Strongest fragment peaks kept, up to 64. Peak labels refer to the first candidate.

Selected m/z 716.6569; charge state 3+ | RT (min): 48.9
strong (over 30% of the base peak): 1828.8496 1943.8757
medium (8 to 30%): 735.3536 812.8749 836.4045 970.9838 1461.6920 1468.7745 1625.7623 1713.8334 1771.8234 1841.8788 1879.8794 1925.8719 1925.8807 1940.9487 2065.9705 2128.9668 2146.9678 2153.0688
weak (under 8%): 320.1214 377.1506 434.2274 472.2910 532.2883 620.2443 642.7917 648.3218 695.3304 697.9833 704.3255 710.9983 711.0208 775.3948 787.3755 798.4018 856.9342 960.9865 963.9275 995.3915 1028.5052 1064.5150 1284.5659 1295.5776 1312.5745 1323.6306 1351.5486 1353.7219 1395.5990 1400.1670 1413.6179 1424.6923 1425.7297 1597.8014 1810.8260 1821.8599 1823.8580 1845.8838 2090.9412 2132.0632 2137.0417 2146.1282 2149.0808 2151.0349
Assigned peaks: y4 at 434.2274, y6 +DV at 648.3218, y7 +S at 735.3536, y8 +T at 836.4045, y10 +DL at 1064.5150, y13 +HLM[+15.9949] at 1461.6920, y14^2 +Y at 812.8749, y15 +F at 1771.8234, y16 +G at 1828.8496, y17 +D at 1943.8757, y18 +F at 2090.9412, b3 +GFD at 320.1214, b4 +G at 377.1506, b11 at 1312.5745, b12 +T at 1413.6179, y16-18 at 1810.8260, y17-64 at 1879.8794, y17-18 at 1925.8719, y17-17^2 at 963.9275, b12-18 at 1395.5990, parent-64^3 at 695.3304
Proposed peptides:
* GFDGFYHLM[+15.9949]DLTSDVSEAK (confidence 0.99)
Modified residues: oxidation on M9 | Molecular formula: C95H138N22O33S | Cleavages seen: 11 of 18 | From protein: Peptidase T (pepT, A0A3M7TBY1) | Location: 269-287 | Species: Chryseobacterium nematophagum | Measured neutral mass: 2146.949 Da | Order not shown by the fragments: H7-M9, D10-L11, D14-V15, S16-K19

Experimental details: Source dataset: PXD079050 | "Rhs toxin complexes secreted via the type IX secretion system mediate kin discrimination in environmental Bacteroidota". Sample origin: Chryseobacterium nematophagum. Sample details: material: culture supernatant (secreted proteins); time: overnight culture; extract: TCA precipitation. Digest: trypsin. Note that the instrument was timsTOF HT.